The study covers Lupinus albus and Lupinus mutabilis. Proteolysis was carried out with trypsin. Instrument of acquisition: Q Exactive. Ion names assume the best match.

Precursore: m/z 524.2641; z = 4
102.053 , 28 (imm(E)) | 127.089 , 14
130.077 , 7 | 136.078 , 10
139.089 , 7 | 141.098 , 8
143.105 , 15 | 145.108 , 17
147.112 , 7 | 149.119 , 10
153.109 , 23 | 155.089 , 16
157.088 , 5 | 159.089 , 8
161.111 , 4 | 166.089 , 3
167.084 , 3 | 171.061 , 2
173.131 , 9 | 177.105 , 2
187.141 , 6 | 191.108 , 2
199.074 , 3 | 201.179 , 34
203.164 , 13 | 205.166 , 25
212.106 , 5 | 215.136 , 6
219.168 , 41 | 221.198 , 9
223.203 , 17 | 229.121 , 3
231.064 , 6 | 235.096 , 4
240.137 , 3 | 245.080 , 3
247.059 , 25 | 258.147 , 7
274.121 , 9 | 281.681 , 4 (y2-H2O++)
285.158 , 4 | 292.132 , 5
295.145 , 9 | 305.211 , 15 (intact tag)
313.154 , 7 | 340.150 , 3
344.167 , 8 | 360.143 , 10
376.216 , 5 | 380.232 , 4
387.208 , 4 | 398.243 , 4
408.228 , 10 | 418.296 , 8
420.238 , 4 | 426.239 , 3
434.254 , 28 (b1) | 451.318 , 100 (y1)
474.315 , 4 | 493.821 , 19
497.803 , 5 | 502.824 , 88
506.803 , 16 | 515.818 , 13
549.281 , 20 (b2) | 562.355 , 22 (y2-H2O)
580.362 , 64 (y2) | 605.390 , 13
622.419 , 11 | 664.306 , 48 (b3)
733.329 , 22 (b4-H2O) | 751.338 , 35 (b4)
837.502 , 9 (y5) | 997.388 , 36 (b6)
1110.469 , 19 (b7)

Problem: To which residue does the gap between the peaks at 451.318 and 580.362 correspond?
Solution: Gap: 129.044 | Match: glutamate (E) | Residue mass: 129.043

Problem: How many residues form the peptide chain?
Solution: 13 residues in total.

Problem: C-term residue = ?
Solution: Lysine (K)

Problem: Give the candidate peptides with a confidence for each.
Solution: [iTRAQ8plex]-EDDSPC[Methylthio]IFGSIEK[iTRAQ8plex] - 99%

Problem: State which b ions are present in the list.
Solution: b1, b2, b3, b4, b6 and b7.

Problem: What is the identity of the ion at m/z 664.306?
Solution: The peak at m/z 664.306 is assigned to b3, which represents the first 3 residues (EDD), charge 1+.

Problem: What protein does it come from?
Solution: NAD-dependent epimerase/dehydratase domain-containing protein (LLUT_LOCUS35058, A0AAV1YJ27, Lupinus luteus), residues 168 to 180.

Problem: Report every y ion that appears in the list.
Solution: y1, y2 and y5.